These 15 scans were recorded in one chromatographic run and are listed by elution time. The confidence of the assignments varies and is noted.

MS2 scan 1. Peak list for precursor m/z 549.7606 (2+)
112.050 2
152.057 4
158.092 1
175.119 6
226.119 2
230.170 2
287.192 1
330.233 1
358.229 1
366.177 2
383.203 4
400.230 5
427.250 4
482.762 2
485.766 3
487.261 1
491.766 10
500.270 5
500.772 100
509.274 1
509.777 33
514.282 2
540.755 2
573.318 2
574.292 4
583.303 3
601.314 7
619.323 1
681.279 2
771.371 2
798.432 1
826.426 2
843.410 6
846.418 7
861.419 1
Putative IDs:
1. (tmt)-GAS(ph)SSPQR [very high, 99%]
Modifications: a TMT 6/10/11-plex tag on the N-terminus and phosphorylation on S3 | Precursor error: -0.3 ppm | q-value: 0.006 | Source protein: Serine/arginine repetitive matrix protein 1 (SRRM1, Q8IYB3) | Neutral mass: 1097.507 Da | Stretches of unproven order: P6-Q7
Assigned peaks: 158.092 [y1-NH3] | 175.119 [y1] | 226.119 [PQ internal] | 230.170 [cleaved tag] | 287.192 [b1] | 330.233 [a2] | 358.229 [b2] | 383.203 [y3-NH3] | 400.230 [y3] | 427.250 [b3-H3PO4] | 487.261 [y4] | 500.772 [prec-H3PO4++] | 514.282 [b4-H3PO4] | 540.755 [prec-H2O++] | 574.292 [y5] | 601.314 [b5-H3PO4] | 681.279 [b5-H2O] | 826.426 [b7-H3PO4]

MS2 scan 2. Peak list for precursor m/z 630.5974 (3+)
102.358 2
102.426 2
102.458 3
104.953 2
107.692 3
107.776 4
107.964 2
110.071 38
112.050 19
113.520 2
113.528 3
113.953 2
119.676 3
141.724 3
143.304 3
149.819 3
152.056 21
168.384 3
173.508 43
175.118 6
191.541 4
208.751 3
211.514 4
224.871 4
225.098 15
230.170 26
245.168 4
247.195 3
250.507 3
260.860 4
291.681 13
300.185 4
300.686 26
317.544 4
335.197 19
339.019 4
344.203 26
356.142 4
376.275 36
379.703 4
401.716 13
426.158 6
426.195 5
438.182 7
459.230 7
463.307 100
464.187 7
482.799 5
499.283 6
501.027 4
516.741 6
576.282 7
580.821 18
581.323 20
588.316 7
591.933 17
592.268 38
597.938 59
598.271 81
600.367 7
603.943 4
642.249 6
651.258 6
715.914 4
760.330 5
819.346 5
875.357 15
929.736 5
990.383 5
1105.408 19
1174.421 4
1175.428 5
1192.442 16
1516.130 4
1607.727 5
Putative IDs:
1. (tmt)-SGSDS(ph)DDDDSHSK(tmt) [high, 95%]
Modifications: a TMT 6/10/11-plex tag on the N-terminus, phosphorylation on S5 and a TMT 6/10/11-plex tag on K13 | Precursor error: -1.4 ppm | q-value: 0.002 | Source protein: Pre-mRNA-processing factor 40 homolog A (PRPF40A, O75400) | Neutral mass: 1888.770 Da | Stretches of unproven order: S1-D4, S5-D6
Assigned peaks: 110.071 [immonium H] | 225.098 [SH internal] | 230.170 [cleaved tag] | 291.681 [y3-H2O++] | 300.686 [y3++] | 335.197 [y4-H2O++] | 344.203 [y4++] | 376.275 [y1] | 401.716 [y5++] | 459.230 [y6++] | 463.307 [y2] | 516.741 [y7++] | 576.282 [b4] | 597.938 [prec-H3PO4+++] | 598.271 [prec-H3PO4+++ iso1] | 600.367 [y3] | 760.330 [b6-H3PO4] | 875.357 [b7-H3PO4] | 990.383 [b8-H3PO4] | 1105.408 [b9-H3PO4] | 1192.442 [b10-H3PO4]

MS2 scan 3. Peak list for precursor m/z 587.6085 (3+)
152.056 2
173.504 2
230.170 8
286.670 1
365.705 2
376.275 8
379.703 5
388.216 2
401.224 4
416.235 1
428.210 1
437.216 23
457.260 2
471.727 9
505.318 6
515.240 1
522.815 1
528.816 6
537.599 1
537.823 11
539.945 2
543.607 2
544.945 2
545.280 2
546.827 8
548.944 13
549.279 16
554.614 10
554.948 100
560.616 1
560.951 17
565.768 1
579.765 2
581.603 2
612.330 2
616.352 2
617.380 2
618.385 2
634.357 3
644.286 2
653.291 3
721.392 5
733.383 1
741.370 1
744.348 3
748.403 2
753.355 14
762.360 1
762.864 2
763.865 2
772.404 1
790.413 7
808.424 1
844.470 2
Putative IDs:
1. (tmt)-GERGEDS(ph)SEEK(tmt) [very high, 98%]
Modifications: a TMT 6/10/11-plex tag on the N-terminus, phosphorylation on S7 and a TMT 6/10/11-plex tag on K11 | Precursor error: +0.3 ppm | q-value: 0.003 | Source protein: Secretogranin-1 (CHGB, P05060) | Neutral mass: 1759.804 Da | Stretches of unproven order: G1-E2, G4-E5
Assigned peaks: 230.170 [cleaved tag] | 286.670 [b3++] | 376.275 [y1] | 379.703 [b5++] | 416.235 [b2] | 428.210 [b6-H2O++] | 437.216 [b6++] | 471.727 [b7-H3PO4++] | 505.318 [y2] | 515.240 [b8-H3PO4++] | 554.948 [prec-H3PO4+++] | 579.765 [b9-H3PO4++] | 581.603 [prec-H2O+++] | 612.330 [b4-NH3] | 616.352 [y3-H2O] | 634.357 [y3] | 644.286 [b10-H3PO4++] | 721.392 [y4] | 741.370 [b5-NH3] | 790.413 [y5-H3PO4]

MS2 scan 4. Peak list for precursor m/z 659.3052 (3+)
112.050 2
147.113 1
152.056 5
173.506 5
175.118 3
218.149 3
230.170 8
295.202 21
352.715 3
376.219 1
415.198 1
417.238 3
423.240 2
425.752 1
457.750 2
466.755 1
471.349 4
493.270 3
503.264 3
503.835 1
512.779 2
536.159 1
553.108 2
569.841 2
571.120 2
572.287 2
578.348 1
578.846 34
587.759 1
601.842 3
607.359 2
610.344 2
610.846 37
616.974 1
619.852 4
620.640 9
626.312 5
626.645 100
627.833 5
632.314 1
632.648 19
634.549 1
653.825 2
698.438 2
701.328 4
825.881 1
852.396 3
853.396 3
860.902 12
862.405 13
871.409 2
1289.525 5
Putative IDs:
1. (tmt)-GSES(ph)EQSEEDGK(tmt)R [high, 95%]
Modifications: a TMT 6/10/11-plex tag on the N-terminus, phosphorylation on S4 and a TMT 6/10/11-plex tag on K12 | Precursor error: +0.0 ppm | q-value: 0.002 | Source protein: AP-3 complex subunit beta-2 (AP3B2, Q13367) | Neutral mass: 1974.894 Da | Stretches of unproven order: G1-E3, E5-E8, G11-K12
Assigned peaks: 175.118 [y1] | 230.170 [cleaved tag] | 295.202 [y3++] | 352.715 [y4++] | 417.238 [y5++] | 503.264 [b3] | 572.287 [b4-H3PO4] | 626.645 [prec-H3PO4+++] | 653.825 [y9++] | 701.328 [b5-H3PO4] | 1289.525 [b10-H3PO4]

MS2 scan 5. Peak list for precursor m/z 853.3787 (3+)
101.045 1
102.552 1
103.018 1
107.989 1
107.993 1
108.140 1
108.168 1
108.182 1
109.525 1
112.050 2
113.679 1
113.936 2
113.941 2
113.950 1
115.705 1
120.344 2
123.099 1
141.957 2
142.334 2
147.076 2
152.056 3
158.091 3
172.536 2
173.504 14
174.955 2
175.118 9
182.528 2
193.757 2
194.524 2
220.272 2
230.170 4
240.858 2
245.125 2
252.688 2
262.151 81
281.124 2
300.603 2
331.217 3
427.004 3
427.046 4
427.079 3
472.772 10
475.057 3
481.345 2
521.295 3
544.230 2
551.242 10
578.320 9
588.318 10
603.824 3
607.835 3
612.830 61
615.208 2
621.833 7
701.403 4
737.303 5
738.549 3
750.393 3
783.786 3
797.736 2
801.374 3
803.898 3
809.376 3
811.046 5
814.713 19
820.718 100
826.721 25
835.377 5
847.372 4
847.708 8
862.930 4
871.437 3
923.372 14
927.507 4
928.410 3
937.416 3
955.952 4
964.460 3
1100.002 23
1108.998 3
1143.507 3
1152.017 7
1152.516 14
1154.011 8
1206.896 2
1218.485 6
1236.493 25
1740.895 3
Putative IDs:
1. (tmt)-TQEISRPNS(ph)PSEGEGESSDSR [very high, 99%]
Modifications: a TMT 6/10/11-plex tag on the N-terminus and phosphorylation on S9 | Precursor error: +0.4 ppm | Source protein: Arginine-glutamic acid dipeptide repeats protein (RERE, Q9P2R6) | Neutral mass: 2557.114 Da | Stretches of unproven order: Q2-E3, S5-R6, P10-E12, G13-E14, G15-E16, S17-D19
Assigned peaks: 158.091 [y1-NH3] | 175.118 [y1] | 230.170 [cleaved tag] | 245.125 [y2-NH3] | 262.151 [y2] | 331.217 [b1] | 472.772 [b6++] | 521.295 [b7++] | 551.242 [y5] | 578.320 [b8++] | 588.318 [b3] | 612.830 [b9-H3PO4++] | 701.403 [b4] | 737.303 [y7] | 809.376 [b12-H2O++] | 820.718 [prec-H3PO4+++] | 847.372 [prec-H2O+++] | 847.708 [prec-NH3+++] | 923.372 [y9] | 927.507 [b6-NH3] | 1100.002 [b19-H3PO4++] | 1218.485 [y12-H2O] | 1236.493 [y12]

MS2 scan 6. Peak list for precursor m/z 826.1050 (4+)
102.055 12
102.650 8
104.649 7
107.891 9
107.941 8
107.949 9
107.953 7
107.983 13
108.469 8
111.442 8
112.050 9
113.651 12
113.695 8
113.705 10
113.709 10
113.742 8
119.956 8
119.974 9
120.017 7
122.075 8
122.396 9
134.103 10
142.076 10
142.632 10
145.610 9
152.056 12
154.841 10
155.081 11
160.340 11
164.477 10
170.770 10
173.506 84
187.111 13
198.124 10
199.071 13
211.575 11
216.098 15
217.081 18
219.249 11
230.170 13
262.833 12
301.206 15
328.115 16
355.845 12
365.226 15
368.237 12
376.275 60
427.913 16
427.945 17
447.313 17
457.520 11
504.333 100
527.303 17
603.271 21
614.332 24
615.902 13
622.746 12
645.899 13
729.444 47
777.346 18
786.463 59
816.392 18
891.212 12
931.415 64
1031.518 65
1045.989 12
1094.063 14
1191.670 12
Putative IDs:
1. (tmt)-APESSDDSEDSSDSSSGSEEDGEGPQGAK(tmt) [high, 90%]
Modifications: a TMT 6/10/11-plex tag on the N-terminus and a TMT 6/10/11-plex tag on K29 | Precursor error: -0.2 ppm | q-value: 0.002 | Source protein: Treacle protein (TCOF1, Q13428) | Neutral mass: 3300.391 Da | Stretches of unproven order: P2-E3, S5-D6, S8-E23, P25-Q26
Assigned peaks: 102.055 [immonium E] | 230.170 [cleaved tag] | 301.206 [b1] | 365.226 [y5++] | 376.275 [y1] | 447.313 [y2] | 504.333 [y3] | 527.303 [b3] | 614.332 [b4] | 729.444 [y5] | 786.463 [y6] | 816.392 [b6] | 931.415 [b7]

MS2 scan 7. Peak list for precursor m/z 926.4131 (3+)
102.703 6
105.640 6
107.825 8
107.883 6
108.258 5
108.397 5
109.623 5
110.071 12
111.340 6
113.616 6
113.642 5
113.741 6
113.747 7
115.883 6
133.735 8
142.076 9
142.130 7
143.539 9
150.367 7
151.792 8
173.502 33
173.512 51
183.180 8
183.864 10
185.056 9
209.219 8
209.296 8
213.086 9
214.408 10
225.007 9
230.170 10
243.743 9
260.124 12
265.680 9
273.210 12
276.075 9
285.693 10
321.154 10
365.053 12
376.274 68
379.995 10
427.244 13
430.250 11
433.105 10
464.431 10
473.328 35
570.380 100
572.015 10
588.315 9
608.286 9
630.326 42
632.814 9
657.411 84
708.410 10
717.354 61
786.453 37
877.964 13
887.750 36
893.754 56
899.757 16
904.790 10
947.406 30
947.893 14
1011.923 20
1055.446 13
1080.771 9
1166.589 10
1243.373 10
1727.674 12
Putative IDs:
1. (tmt)-AEAESPGGASES(ph)DQDGGHESPPK(tmt) [low, 40%]
2. (tmt)-AEAESPGGAS(ph)ESDQDGGHESPPK(tmt) [very low, 30%]
3. (tmt)-AEAES(ph)PGGASESDQDGGHESPPK(tmt) [very low, 15%]
Source protein: Paraneoplastic antigen-like protein 8A (PNMA8A, Q86V59) | Neutral mass: 2776.217 Da
Assigned peaks, assuming the first: 110.071 [immonium H] | 230.170 [cleaved tag] | 273.210 [a1] | 285.693 [y3++] | 376.274 [y1] | 430.250 [b2] | 473.328 [y2] | 570.380 [y3] | 630.326 [b4] | 657.411 [y4] | 717.354 [b5] | 786.453 [y5] | 893.754 [prec-H3PO4+++] | 947.406 [b18-H3PO4++] | 1011.923 [b19-H3PO4++] | 1055.446 [b20-H3PO4++]

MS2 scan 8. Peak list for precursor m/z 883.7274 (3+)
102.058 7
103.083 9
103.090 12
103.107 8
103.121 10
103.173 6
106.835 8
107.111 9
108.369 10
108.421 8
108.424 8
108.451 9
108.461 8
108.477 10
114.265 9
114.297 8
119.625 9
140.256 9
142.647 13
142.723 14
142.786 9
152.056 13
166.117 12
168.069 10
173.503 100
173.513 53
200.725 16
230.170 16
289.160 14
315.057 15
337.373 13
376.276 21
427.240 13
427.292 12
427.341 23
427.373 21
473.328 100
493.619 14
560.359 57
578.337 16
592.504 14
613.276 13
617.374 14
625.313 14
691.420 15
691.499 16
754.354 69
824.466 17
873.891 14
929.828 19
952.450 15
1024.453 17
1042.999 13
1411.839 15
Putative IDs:
1. (tmt)-EHEEPTTS(ph)EM(ox)AEETYSPK(tmt) [low, 60%]
2. (tmt)-EHEEPTT(ph)SEM(ox)AEETYSPK(tmt) [very low, 25%]
3. something unlisted [very low, 15%]
Source protein: Insulin-like growth factor-binding protein 5 (IGFBP5, P24593) | Neutral mass: 2648.160 Da
Assigned peaks, assuming the first: 230.170 [cleaved tag] | 376.276 [y1] | 473.328 [y2] | 560.359 [y3] | 625.313 [b3] | 754.354 [b4] | 824.466 [y5] | 952.450 [b6]

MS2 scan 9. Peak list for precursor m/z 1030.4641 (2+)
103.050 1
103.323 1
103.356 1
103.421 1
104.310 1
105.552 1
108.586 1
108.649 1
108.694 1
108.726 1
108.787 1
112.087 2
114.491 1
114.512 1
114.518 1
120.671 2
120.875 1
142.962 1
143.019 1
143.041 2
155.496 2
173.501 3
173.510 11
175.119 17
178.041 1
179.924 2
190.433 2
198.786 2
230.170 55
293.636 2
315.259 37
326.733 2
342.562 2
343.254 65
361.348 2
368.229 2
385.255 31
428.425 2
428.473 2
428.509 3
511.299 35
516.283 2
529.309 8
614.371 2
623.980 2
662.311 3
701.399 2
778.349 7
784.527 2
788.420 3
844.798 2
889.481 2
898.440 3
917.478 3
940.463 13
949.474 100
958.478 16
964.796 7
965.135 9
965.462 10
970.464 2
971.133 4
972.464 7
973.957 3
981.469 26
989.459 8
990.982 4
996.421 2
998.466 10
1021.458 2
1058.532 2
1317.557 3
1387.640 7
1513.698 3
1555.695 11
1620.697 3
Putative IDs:
1. (tmt)-LPSSSSEM(ox)GSQDGS(ph)PLR [moderate, 75%]
2. (tmt)-LPSSSSEM(ox)GS(ph)QDGSPLR [very low, 20%]
Source protein: Glutathione hydrolase 7 (GGT7, Q9UJ14) | Neutral mass: 2058.914 Da
Assigned peaks, assuming the first: 112.087 [immonium R-NH3] | 175.119 [y1] | 230.170 [cleaved tag] | 315.259 [a1] | 343.254 [b1] | 368.229 [y3-NH3] | 385.255 [y3] | 511.299 [y5-H3PO4] | 614.371 [b4] | 701.399 [b5] | 889.481 [a7] | 898.440 [y9-H3PO4] | 917.478 [b7] | 981.469 [prec-H3PO4++] | 996.421 [y9] | 998.466 [prec-CH4SO++] | 1021.458 [prec-H2O++]

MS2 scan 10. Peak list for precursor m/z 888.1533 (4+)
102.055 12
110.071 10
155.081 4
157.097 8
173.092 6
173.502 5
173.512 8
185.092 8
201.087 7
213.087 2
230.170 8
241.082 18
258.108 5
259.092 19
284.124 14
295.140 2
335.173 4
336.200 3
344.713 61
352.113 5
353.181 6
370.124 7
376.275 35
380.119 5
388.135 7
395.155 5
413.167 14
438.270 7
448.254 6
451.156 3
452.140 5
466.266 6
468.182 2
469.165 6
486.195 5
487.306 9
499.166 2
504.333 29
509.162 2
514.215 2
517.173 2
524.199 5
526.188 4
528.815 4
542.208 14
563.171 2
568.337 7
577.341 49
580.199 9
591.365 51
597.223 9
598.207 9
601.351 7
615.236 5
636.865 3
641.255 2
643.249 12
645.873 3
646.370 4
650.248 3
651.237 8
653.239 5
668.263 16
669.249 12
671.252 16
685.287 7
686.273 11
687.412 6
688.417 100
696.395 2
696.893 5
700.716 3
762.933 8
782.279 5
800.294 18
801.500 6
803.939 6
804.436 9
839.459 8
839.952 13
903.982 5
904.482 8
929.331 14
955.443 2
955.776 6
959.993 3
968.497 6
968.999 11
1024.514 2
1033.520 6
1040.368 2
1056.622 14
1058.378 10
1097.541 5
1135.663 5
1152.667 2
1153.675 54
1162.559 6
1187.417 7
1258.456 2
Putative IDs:
1. (tmt)-SSM(ox)SS(ph)C(cam)GSSGYFSSSPTLSSSPPVLC(cam)NPK(tmt) [very low, 15%]
2. (tmt)-SSM(ox)S(ph)SC(cam)GSSGYFSSSPTLSSSPPVLC(cam)NPK(tmt) [very low, 10%]
3. (tmt)-SSM(ox)SSC(cam)GSSGY(ph)FSSSPTLSSSPPVLC(cam)NPK(tmt) [very low, 10%]
4. (tmt)-SS(ph)M(ox)SSC(cam)GSSGYFSSSPTLSSSPPVLC(cam)NPK(tmt) [very low, 10%]
5. something unlisted [low, 55%]
Neutral mass: 3548.584 Da
Assigned peaks, assuming the first: 528.815 [y7++] | 577.341 [y8++] | 1056.622 [y7] | 1153.675 [y8]

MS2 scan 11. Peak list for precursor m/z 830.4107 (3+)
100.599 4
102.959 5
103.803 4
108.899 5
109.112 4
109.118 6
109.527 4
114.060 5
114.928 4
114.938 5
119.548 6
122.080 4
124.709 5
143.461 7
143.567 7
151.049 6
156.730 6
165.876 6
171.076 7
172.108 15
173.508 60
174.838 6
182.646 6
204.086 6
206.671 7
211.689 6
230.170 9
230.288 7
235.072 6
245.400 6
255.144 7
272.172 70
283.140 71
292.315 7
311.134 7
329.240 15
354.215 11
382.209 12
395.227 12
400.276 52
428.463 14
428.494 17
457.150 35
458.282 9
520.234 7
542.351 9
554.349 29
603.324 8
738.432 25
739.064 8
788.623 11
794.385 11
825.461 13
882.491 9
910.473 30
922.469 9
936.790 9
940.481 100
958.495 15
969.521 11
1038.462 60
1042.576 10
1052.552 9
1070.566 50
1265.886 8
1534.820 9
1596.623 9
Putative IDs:
1. (tmt)-VAPGPSSGSTPGQVPGSSALSS(ph)PR [low, 55%]
2. (tmt)-VAPGPSSGSTPGQVPGS(ph)SALSSPR [very low, 15%]
3. (tmt)-VAPGPSSGSTPGQVPGSS(ph)ALSSPR [very low, 15%]
4. (tmt)-VAPGPSSGSTPGQVPGSSALS(ph)SPR [very low, 5%]
Source protein: Neuron navigator 1 (NAV1, Q8NEY1) | Neutral mass: 2488.210 Da
Assigned peaks, assuming the first: 230.170 [cleaved tag] | 255.144 [y2-NH3] | 272.172 [y2] | 283.140 [PGQ internal] | 329.240 [b1] | 382.209 [PGQV internal] | 400.276 [b2] | 554.349 [b4] | 738.432 [b6] | 825.461 [b7] | 882.491 [b8] | 940.481 [y10-H3PO4] | 969.521 [b9] | 1038.462 [y10] | 1042.576 [a10] | 1052.552 [b10-H2O] | 1070.566 [b10]

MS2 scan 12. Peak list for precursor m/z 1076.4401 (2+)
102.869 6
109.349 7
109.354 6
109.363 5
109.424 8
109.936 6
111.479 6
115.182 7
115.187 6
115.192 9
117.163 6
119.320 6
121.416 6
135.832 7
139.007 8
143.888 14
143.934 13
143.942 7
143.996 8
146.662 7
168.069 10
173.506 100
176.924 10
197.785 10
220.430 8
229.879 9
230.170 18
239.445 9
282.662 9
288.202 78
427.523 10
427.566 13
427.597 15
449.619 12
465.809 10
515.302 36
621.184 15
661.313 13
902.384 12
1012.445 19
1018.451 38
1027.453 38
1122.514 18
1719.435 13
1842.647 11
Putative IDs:
1. (tmt)-IGDEYAEDSS(ph)DEEDIR [low, 45%]
2. (tmt)-IGDEYAEDS(ph)SDEEDIR [low, 40%]
3. something unlisted [very low, 15%]
Source protein: Ribosome biogenesis protein BOP1 (BOP1, Q14137) | Neutral mass: 2150.866 Da
Assigned peaks, assuming the first: 230.170 [cleaved tag] | 288.202 [y2] | 515.302 [b3] | 661.313 [y5] | 1027.453 [prec-H3PO4++] | 1122.514 [b8]

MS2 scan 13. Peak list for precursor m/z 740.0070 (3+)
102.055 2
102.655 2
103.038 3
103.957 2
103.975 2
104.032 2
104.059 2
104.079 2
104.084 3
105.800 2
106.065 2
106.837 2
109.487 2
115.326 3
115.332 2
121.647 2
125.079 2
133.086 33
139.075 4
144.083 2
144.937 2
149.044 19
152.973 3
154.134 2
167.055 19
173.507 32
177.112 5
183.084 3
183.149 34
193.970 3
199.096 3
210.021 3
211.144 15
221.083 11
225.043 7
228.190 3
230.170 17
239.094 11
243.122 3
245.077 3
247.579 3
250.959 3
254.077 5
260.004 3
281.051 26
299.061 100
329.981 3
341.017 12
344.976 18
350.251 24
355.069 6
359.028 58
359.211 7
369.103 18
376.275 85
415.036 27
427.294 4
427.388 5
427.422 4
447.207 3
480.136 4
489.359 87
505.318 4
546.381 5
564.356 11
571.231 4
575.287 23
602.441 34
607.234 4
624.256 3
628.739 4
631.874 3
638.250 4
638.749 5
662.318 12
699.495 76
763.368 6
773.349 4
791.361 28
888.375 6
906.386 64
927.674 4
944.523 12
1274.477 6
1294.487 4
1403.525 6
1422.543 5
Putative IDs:
1. (tmt)-ESESEDSS(ph)DDEPLIK(tmt) [moderate, 75%]
2. (tmt)-ESESEDS(ph)SDDEPLIK(tmt) [very low, 20%]
Source protein: Protein DEK (DEK, P35659) | Neutral mass: 2216.999 Da
Assigned peaks, assuming the first: 102.055 [immonium E] | 183.149 [PL-CO internal] | 211.144 [PL internal] | 230.170 [cleaved tag] | 245.077 [ED internal] | 350.251 [y4++] | 359.211 [b1] | 376.275 [y1] | 489.359 [y2] | 575.287 [b3] | 602.441 [y3] | 662.318 [b4] | 699.495 [y4] | 763.368 [a5] | 773.349 [b5-H2O] | 791.361 [b5] | 888.375 [b6-H2O] | 906.386 [b6]

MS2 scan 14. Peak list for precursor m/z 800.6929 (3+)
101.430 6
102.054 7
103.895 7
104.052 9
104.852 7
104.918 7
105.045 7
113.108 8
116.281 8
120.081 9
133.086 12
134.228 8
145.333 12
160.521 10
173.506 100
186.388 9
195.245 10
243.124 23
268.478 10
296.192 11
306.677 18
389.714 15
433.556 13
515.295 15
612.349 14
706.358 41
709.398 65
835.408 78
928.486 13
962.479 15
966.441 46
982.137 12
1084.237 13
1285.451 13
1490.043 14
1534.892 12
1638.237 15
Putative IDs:
1. (tmt)-EAFEEMEGTSPSS(ph)PPPSGVR [moderate, 75%]
2. (tmt)-EAFEEMEGTS(ph)PSSPPPSGVR [very low, 10%]
3. something unlisted [very low, 15%]
Source protein: Tensin-1 (TNS1, Q9HBL0) | Neutral mass: 2399.057 Da
Assigned peaks, assuming the first: 102.054 [immonium E] | 104.052 [immonium M] | 120.081 [immonium F] | 306.677 [y6++] | 389.714 [y8-H3PO4++] | 515.295 [y5] | 612.349 [y6] | 706.358 [b4] | 709.398 [y7] | 835.408 [b5] | 966.441 [b6]

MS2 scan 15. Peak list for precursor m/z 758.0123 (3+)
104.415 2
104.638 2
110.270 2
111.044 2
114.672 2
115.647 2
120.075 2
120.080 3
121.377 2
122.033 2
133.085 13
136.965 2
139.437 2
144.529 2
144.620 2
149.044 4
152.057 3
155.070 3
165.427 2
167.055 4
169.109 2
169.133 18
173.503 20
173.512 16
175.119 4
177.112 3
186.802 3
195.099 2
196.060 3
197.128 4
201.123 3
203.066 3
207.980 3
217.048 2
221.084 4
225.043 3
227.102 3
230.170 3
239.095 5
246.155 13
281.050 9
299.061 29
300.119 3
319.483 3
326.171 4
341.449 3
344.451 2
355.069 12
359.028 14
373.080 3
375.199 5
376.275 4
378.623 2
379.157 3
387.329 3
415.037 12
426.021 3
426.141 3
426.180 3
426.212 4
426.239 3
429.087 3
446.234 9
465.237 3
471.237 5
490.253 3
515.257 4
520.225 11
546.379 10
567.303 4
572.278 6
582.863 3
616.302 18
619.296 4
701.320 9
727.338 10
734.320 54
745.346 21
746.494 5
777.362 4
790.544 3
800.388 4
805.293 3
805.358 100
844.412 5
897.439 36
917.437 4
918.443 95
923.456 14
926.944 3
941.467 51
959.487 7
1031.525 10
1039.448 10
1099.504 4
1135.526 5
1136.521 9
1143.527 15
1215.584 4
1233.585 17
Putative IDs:
1. (tmt)-MEEDALLSDPVETS(ph)AEAR [high, 95%]
Modifications: a TMT 6/10/11-plex tag on the N-terminus and phosphorylation on S14 | Precursor error: -1.3 ppm | Source protein: Rho GTPase-activating protein 36 (ARHGAP36, Q6ZRI8) | Neutral mass: 2271.015 Da | Stretches of unproven order: M1-E2, S8-D9, P10-S14
Assigned peaks: 169.133 [PV-CO internal] | 175.119 [y1] | 197.128 [PV internal] | 201.123 [LS internal] | 203.066 [SD internal] | 230.170 [cleaved tag] | 246.155 [y2] | 300.119 [SDP internal] | 326.171 [PVE internal] | 375.199 [y3] | 446.234 [y4] | 471.237 [y9-H3PO4++] | 490.253 [b2] | 515.257 [y5-H3PO4] | 520.225 [y9++] | 616.302 [y6-H3PO4] | 619.296 [b3] | 734.320 [b4] | 745.346 [y7-H3PO4] | 777.362 [a5] | 805.358 [b5] | 844.412 [y8-H3PO4] | 918.443 [b6] | 941.467 [y9-H3PO4] | 1031.525 [b7] | 1039.448 [y9] | 1136.521 [prec++] | 1143.527 [y11-H3PO4] | 1215.584 [b9-H2O] | 1233.585 [b9]

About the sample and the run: The sample was sourced from Homo sapiens. SDS lysis of frozen tumour tissue, pooling per subgroup, trypsin digestion, TMT 4-plex labelling, basic pH RP fractionation into 12 fractions, TiO2 phosphopeptide enrichment; nanoLC-MS/MS on Orbitrap Fusion/Velos, HCD, data-dependent. Proteolysis: trypsin. Fragmentation used: HCD.